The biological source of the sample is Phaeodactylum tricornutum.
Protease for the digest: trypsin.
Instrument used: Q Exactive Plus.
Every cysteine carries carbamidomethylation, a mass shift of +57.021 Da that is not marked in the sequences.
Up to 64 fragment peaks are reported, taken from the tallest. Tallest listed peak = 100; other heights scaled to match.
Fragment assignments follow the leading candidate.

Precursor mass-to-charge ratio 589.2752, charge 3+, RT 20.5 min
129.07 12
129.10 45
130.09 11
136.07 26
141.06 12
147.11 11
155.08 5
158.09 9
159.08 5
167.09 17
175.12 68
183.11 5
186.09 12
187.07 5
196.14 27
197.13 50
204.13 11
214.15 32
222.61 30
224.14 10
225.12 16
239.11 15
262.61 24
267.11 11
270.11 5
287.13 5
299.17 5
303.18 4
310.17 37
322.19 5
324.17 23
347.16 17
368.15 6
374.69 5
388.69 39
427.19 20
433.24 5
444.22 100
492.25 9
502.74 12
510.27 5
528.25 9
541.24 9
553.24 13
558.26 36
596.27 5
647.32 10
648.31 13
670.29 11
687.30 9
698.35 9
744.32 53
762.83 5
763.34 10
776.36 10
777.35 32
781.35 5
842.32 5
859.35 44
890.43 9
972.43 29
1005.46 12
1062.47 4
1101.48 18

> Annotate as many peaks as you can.
175.12 → y1
347.16 → y3
444.22 → y4
222.61 → y4^2
558.26 → y5
687.30 → y6
744.32 → y7
859.35 → y8
972.43 → y9
1101.48 → y10
670.29 → y12^2
762.83 → y14^2
299.17 → b3
158.09 → y1-NH3
427.19 → y4-NH3
541.24 → y5-NH3
842.32 → y8-NH3
224.14 → b2-H2O
225.12 → b2-NH3
510.27 → b5-H2O
647.32 → b6-H2O
648.31 → b6-NH3
324.17 → b6-H2O^2
776.36 → b7-H2O
777.35 → b7-NH3
388.69 → b7-H2O^2
890.43 → b8-NH3
1005.46 → b9-NH3
502.74 → b9-H2O^2
1062.47 → b10-NH3
596.27 → b11-NH3^2
214.15 → a2
155.08 → internal-PG
159.08 → internal-GE-CO
186.09 → internal-GQ
187.07 → internal-GE
239.11 → internal-TH
267.11 → internal-HE
270.11 → internal-PGD
287.13 → internal-GQT
368.15 → internal-THE

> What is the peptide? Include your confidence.
QLGQTHELDGENPGDR
Certainty: 0.99